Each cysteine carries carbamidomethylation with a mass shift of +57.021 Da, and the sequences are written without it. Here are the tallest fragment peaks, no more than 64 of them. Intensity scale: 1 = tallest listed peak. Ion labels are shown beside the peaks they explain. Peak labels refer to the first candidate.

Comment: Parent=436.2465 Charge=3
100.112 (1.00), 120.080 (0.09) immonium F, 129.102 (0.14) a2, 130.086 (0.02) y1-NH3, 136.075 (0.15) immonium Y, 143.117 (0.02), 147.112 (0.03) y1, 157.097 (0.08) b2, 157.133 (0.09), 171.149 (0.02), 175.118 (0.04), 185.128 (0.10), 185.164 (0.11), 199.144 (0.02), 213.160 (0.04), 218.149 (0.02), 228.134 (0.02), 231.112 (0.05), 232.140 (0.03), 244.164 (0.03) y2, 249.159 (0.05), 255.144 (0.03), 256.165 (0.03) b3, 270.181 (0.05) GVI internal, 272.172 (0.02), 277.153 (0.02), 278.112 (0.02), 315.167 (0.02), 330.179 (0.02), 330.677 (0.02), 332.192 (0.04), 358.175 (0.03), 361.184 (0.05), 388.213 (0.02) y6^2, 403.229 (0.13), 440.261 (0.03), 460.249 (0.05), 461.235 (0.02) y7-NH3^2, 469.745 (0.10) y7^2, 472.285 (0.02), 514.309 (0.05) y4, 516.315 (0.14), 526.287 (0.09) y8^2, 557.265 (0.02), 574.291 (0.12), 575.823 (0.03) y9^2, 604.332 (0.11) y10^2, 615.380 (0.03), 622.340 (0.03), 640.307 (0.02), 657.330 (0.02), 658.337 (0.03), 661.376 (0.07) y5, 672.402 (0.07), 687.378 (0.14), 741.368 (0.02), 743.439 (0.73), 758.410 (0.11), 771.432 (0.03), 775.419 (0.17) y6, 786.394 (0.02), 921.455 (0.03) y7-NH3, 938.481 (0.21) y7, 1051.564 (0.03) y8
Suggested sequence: VGVIYNFNRPK (0.99)
Modified residues: none; Molecular formula: C61H95N17O15; Calculated mass: 1305.7194 Da; Explained intensity: 30%; Bond coverage: 9 of 10; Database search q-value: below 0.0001

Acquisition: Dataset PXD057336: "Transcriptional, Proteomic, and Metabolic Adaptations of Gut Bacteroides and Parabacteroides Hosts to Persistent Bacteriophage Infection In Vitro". Proteolysis was carried out with trypsin. Instrument = Orbitrap Exploris 480; fragmentation = HCD.